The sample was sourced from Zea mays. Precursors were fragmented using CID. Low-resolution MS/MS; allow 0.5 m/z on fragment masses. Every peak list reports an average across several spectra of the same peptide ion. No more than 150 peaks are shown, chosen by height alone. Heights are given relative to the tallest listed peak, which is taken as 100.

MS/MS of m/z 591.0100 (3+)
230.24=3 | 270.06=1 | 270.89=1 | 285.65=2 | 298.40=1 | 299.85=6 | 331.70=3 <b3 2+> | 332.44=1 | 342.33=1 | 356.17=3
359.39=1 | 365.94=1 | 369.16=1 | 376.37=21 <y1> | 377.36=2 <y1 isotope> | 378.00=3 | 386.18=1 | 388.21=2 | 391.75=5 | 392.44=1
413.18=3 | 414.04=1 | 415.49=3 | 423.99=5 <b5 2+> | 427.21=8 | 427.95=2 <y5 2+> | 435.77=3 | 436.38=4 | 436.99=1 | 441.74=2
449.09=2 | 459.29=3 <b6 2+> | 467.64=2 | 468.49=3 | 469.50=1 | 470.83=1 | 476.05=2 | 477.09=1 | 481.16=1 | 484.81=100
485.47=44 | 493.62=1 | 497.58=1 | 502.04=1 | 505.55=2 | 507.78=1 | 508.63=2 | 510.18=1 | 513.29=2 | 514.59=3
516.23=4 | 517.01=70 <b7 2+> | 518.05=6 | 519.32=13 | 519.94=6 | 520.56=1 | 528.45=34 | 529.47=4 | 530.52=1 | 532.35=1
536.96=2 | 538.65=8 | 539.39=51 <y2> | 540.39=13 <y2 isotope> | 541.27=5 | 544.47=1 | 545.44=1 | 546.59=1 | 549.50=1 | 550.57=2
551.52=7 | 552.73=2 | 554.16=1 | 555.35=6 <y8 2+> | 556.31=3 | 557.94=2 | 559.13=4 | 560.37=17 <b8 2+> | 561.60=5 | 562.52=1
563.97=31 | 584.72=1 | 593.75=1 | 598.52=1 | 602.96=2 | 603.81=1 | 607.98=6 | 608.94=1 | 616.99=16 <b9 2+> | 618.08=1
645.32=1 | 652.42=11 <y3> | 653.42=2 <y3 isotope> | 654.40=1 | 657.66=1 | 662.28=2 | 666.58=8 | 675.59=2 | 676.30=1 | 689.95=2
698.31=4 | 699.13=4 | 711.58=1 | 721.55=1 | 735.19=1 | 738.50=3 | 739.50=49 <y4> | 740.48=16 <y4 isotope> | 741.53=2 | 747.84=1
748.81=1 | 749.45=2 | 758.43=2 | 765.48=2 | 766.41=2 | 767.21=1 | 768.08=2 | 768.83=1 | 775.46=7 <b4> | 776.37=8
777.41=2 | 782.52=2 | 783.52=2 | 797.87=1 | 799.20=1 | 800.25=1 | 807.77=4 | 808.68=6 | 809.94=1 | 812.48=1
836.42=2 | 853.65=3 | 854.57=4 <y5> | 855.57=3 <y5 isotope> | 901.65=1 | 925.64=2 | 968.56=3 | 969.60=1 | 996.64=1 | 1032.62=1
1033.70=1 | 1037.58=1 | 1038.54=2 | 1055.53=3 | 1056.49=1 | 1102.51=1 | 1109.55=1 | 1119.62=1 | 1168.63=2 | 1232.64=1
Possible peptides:
#1 [+229.1629]-RFEIAADSLYK[+229.1629] [secure, 99%]
Chemical formula: C76[13C]8H133N17[15N]2O22; Share of listed intensity explained: 38%; Bonds covered: 8 of 10